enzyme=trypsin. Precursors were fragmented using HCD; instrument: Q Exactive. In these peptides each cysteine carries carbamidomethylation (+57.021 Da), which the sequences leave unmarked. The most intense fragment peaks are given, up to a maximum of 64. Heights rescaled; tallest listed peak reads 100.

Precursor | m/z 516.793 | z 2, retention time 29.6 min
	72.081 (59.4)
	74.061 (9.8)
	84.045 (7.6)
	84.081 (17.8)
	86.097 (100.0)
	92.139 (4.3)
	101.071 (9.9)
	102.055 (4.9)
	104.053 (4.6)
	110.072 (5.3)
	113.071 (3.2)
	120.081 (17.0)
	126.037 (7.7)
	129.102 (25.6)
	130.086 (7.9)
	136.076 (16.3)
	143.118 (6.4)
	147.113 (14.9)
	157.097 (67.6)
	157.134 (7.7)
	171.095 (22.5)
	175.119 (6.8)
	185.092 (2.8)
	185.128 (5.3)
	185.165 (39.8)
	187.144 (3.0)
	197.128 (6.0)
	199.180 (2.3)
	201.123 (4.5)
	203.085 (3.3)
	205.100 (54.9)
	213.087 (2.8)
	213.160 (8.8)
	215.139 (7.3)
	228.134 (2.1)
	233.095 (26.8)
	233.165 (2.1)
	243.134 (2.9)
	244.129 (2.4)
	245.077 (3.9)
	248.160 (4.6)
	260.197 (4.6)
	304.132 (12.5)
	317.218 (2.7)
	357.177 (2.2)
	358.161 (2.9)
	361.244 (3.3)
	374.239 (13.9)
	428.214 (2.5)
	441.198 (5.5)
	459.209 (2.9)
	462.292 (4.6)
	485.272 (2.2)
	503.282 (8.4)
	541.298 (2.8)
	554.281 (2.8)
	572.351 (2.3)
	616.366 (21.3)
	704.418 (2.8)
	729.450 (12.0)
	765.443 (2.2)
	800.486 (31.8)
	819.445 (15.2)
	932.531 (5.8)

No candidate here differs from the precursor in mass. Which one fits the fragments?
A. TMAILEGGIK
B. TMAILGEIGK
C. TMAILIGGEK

A, peptide TMAILEGGIK.

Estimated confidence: confident, 99%
Matched peaks: imm L/I (86.10); a2 (205.10); y8 (800.49); b2 (233.10); y1-H2O (129.10); y6 (616.37); imm K-NH3 (84.08); y1 (147.11); y4 (374.24); b3 (304.13); y7 (729.45); a1 (74.06); y5 (503.28); y1-NH3 (130.09); int(AI-CO) (157.13); imm E-H2O (84.05); int(LE-CO) (215.14); int(AI) (185.13); imm E (102.06); imm M (104.05); y2 (260.20); int(MA) (203.09); int(LE) (243.13); y3 (317.22); int(LEGG) (357.18); y5-H2O (485.27); int(GGI) (228.13)
Probable co-eluting peptide: VLDELTLTK (2+, m/z 516.31): b2 (213.16); y2 (248.16); y3 (361.24); y4 (462.29); y6 (704.42); y7 (819.45); y8 (932.53)